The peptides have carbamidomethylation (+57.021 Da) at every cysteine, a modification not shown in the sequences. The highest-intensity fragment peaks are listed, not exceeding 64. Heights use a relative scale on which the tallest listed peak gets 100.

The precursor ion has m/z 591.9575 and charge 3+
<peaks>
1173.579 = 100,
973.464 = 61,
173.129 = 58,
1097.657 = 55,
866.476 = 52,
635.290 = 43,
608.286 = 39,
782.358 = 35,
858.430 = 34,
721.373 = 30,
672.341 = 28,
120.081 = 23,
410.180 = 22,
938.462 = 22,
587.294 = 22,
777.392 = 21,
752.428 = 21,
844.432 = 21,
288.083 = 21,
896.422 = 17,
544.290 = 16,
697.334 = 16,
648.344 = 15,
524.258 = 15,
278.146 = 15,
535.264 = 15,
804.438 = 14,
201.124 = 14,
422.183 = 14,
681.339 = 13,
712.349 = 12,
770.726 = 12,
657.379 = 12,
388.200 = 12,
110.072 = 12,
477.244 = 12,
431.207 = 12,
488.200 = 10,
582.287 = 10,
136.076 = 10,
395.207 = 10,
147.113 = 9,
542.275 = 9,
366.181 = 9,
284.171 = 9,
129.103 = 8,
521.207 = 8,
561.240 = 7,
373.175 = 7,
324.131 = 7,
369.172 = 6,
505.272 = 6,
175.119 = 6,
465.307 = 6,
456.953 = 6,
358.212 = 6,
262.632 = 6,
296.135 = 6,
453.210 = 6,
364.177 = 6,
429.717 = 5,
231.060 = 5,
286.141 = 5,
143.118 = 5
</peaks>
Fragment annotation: 147.113 (y1+) | 477.244 (y4+) | 608.286 (y5+) | 721.373 (y6+) | 858.430 (y7+) | 429.717 (y7++) | 973.464 (y8+) | 1173.579 (y10+) | 587.294 (y10++) | 672.341 (y12++) | 201.124 (b2+) | 488.200 (b5+) | 129.103 (y1-H2O+) | 388.200 (y3-H2O+) | 296.135 (y5-NH3++) | 535.264 (y9-NH3++) | 173.129 (a2+) | 286.141 (internal DGL) | 288.083 (internal DDG) | 453.210 (internal SIDH) | 110.072 (imm. H)
Likeliest peptide: SLDDGLSIDHLMAQMK (high)
Mods: none
Mass error: +3.9 ppm
Explained intensity: 44%
Bonds covered: 10 of 15
Measured neutral mass: 1772.851 Da
Probable co-eluting peptide: TGHGGPQFVADHPFLFLIM[+15.9949]HK, charge 4, m/z 592.06; its peaks: 284.171 (y2+) | 410.180 (b5+) | 431.207 (y3+) | 544.290 (y4+) | 635.290 (b7+) | 657.379 (y5+) | 782.358 (b8+)

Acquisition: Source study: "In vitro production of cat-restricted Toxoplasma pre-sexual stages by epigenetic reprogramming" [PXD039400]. Species listed for the study: Homo sapiens and Toxoplasma gondii RH. Sample conditions: strain: RH AP2XII-1 mAID / AP2XI-2 mAID; material: infected human foreskin fibroblast cells; genotype: AP2XII-1 and AP2XI-2 conditional double knockdown (auxin-inducible degron); treatment: indole-3-acetic acid (AP2 depletion); time: 48 h; medium: DMEM with 10% fetal bovine serum. The proteins were cleaved with trypsin. Acquisition was done on Q Exactive HF.